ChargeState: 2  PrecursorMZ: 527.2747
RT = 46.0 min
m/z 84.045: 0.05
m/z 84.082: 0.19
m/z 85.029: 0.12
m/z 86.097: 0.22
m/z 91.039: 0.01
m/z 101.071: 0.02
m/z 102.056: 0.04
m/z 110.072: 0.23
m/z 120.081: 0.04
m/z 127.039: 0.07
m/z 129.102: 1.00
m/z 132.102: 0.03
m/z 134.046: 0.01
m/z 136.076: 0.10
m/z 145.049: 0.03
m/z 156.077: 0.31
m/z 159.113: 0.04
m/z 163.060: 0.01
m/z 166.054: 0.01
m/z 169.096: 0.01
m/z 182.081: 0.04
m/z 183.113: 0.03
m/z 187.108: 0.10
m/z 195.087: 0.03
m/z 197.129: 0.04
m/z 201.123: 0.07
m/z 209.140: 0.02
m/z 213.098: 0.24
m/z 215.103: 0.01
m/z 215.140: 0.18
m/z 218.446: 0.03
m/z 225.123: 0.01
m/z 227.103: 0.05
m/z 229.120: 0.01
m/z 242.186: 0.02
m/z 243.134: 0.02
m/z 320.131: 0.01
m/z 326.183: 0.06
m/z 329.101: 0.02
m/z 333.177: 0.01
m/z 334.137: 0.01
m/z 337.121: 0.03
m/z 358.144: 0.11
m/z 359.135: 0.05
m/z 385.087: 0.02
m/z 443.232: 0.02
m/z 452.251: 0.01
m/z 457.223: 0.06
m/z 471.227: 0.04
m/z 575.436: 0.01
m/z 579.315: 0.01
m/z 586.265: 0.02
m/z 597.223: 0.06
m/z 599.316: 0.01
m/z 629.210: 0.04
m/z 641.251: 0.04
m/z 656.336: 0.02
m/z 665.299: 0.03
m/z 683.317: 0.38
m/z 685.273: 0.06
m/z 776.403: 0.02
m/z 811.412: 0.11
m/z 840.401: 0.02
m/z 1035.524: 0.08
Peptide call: EIKPEMIGH, 99%
Modifications: none
Elemental formula: C46H76N12O14S
Protein match: Small ribosomal subunit protein uS19 (RPS15, P62841)
Peak assignments: 683.317 [y6+]; 156.077 [y1+]; 213.098 [y2+]; 110.072 [immonium H]; 86.097 [immonium L/I]; 84.082 [immonium K-NH3]; 215.140 [a2+]; 358.144 [int. PEM]; 811.412 [y7+]; 326.183 [y3+]; 457.223 [y4+]; 84.045 [immonium E-H2O]; 471.227 [int. PEMI]; 102.056 [a1+]; 195.087 [y2-H2O+]; 243.134 [b2+]; 586.265 [y5+]; 225.123 [b2-H2O+]; 579.315 [b5-H2O+]

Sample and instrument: The specimen is from Homo sapiens. Recorded for this sample: extract: MHC class I immunoprecipitated peptides. Measurement was carried out with no protease digestion. Instrument = orbitrap.